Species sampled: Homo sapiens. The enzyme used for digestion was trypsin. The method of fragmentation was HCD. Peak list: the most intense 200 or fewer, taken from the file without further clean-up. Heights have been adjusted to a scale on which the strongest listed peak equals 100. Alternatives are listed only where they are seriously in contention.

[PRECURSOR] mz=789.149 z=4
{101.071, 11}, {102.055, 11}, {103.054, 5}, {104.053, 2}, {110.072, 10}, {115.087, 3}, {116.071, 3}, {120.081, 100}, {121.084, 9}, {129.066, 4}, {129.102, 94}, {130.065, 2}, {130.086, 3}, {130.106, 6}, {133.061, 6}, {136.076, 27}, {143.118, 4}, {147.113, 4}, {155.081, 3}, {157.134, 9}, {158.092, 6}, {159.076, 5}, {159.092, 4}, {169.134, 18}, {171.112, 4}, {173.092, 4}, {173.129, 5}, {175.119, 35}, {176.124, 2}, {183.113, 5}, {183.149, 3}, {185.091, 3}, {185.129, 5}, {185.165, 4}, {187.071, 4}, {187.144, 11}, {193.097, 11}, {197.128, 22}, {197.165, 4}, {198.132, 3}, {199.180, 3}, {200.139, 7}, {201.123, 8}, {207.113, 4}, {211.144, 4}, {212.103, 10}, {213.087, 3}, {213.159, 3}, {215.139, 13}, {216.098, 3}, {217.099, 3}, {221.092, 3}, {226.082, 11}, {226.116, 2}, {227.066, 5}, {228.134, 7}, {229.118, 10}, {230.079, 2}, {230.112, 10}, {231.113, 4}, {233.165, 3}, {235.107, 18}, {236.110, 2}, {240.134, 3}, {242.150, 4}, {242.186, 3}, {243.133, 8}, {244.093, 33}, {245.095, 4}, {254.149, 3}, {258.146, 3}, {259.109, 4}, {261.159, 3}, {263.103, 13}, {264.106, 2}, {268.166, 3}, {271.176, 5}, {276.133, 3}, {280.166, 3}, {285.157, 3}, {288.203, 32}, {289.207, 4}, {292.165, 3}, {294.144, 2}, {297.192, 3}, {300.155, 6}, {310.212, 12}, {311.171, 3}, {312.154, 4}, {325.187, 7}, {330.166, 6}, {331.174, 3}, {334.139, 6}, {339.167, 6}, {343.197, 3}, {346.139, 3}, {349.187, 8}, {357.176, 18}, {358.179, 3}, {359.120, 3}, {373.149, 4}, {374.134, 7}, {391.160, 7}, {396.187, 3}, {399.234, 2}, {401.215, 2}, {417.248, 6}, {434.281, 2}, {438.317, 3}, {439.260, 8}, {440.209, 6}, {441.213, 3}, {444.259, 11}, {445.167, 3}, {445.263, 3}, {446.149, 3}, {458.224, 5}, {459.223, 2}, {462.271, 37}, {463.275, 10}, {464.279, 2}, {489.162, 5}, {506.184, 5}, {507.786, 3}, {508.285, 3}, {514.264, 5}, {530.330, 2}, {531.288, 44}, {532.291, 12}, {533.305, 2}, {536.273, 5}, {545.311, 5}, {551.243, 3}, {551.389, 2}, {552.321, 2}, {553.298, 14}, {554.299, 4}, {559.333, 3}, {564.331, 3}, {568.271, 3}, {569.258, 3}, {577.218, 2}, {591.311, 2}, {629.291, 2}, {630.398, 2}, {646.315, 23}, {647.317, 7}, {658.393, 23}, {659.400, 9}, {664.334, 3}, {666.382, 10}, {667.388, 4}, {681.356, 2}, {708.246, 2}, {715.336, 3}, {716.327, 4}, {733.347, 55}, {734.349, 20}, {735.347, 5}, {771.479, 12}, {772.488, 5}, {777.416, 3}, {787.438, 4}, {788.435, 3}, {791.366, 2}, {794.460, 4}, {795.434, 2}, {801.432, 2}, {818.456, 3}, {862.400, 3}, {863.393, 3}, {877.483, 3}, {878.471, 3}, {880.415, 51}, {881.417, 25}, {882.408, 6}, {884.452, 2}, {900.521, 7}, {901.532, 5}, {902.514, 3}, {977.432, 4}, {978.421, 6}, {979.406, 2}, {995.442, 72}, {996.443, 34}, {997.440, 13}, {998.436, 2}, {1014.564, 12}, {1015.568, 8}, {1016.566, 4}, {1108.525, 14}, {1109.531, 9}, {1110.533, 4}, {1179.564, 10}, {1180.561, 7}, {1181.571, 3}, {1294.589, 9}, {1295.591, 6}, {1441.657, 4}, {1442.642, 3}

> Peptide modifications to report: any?
No, there is none to report.

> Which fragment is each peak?
y1 +R (175.12); y2 +I (288.20); y3 +E (417.25); y4 +N (531.29); y5 +D (646.32); y6 +S (733.35); y7 +F (880.42); y8 +D (995.44); y9 +I (1108.53); y10 +A (1179.56); y11 +D (1294.59); y12 +F (1441.66); b2 +GY (221.09); b3 +K (349.19); b4 +I (462.27); b5++ +P (280.17); b6 +V (658.39); b7 +I (771.48); b8 +E (900.52); b9 +N (1014.56); b9++ (507.79); b10++ +L (564.33); y1-NH3 (158.09); y2-NH3 (271.18); y3-H2O (399.23); y4-NH3 (514.26); y5-NH3 (629.29); y6-H2O (715.34); y6-NH3 (716.33); y7-H2O (862.40); y7-NH3 (863.39); y8-H2O (977.43); y8-NH3 (978.42); b3-H2O (331.17); b4-H2O (444.26); a2 (193.10); a6 (630.40); internal-GA (129.07); internal-LG-CO (143.12); internal-AT-H2O (155.08); internal-AI-CO (157.13); internal-DA-CO (159.08); internal-PV-CO (169.13); internal-LG (171.11); internal-AT (173.09); internal-IP-CO (183.15); internal-AI (185.13); internal-VI-CO (185.17); internal-DA (187.07); internal-TL-CO (187.14); internal-PV (197.13); internal-NL-CO (200.14); internal-LD-CO (201.12); internal-FS-CO (207.11); internal-IP (211.14); internal-GAT-H2O (212.10); internal-VI (213.16); internal-TL (215.14); internal-EN-CO (216.10); internal-FS-H2O (217.10); internal-EN-H2O (226.08); internal-NL (228.13); internal-LD (229.12); internal-DN (230.08); internal-GAT (230.11); internal-FS (235.11); internal-LGA (242.15); internal-KI (242.19); internal-IE (243.13); internal-EN (244.09); internal-FD (263.10); internal-QF (276.13); internal-NLG (285.16); internal-YK (292.17); internal-DAI (300.16); internal-IPV (310.21); internal-TLD-H2O (312.15); internal-TLD (330.17); internal-FDA (334.14); internal-IEN-H2O (339.17); internal-LGAT (343.20); internal-IEN (357.18); internal-DNE (359.12); internal-DQF (391.16); internal-SDNE (446.15); internal-TLDQ (458.22); internal-PVIEN (553.30); internal-PVIENL (666.38); imm. Q (101.07); imm. E (102.06); imm. F (120.08); imm. Y (136.08); imm. F 13C (121.08); y1 13C (176.12); internal-PV 13C (198.13); internal-FS 13C (236.11); internal-EN 13C (245.10); internal-FD 13C (264.11); y2 13C (289.21); internal-IEN 13C (358.18); b4-H2O 13C (445.26); internal-TLDQ 13C (459.22); b4 13C (463.28); b4 13C2 (464.28); b9++ 13C (508.29); y4 13C (532.29); internal-PVIEN 13C (554.30); y5 13C (647.32); b6 13C (659.40); internal-PVIENL 13C (667.39); y6 13C (734.35); y6 13C2 (735.35); b7 13C (772.49); y7 13C (881.42); b8 13C (901.53); y8 13C (996.44); y8 13C2 (997.44); y8 13C3 (998.44); b9 13C (1015.57); b9 13C2 (1016.57); y9 13C (1109.53); y9 13C2 (1110.53); y10 13C (1180.56); y10 13C2 (1181.57); y11 13C (1295.59)

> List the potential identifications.
GYKIPVIENLGATLDQFDAIDFSDNEIR
Estimated probability: 0.99
Also possible: n/a

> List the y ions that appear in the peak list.
y1, y2, y3, y4, y5, y6, y7, y8, y9, y10, y11 and y12.